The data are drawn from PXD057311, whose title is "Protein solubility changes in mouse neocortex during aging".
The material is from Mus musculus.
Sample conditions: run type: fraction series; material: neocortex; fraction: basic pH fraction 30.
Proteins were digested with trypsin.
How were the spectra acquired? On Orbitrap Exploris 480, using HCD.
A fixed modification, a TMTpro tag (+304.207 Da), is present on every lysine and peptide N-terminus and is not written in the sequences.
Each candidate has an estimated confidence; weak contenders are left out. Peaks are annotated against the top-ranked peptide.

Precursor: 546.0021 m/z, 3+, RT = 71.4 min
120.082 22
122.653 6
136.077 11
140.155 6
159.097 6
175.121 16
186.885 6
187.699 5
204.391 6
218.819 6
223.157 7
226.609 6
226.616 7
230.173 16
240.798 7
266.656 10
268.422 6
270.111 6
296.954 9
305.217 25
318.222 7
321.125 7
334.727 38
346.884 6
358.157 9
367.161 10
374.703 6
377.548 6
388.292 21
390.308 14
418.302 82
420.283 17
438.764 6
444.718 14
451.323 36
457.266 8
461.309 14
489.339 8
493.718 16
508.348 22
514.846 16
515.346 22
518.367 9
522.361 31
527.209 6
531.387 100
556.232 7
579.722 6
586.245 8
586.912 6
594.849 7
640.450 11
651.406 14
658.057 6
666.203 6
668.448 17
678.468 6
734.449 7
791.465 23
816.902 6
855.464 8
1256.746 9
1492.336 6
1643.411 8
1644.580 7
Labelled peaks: 451.323 (y1 +K), 522.361 (y2 +A), 651.406 (y3 +E), 855.464 (y5 +GM[Oxidation]), 418.302 (b1 +I), 531.387 (b2 +L), 668.448 (b3 +H), 334.727 (b3^2), 791.465 (y5-CH4SO), 390.308 (a1), 640.450 (a3), 305.217 (whole tag)
Peptide call: ILHLGM[Oxidation]EAK [firm, 99%]
Explained intensity: 45%
Backbone bonds with an ion: 7 of 8
Observed mass: 1634.984 Da
Residues the ladder does not order: G5-M6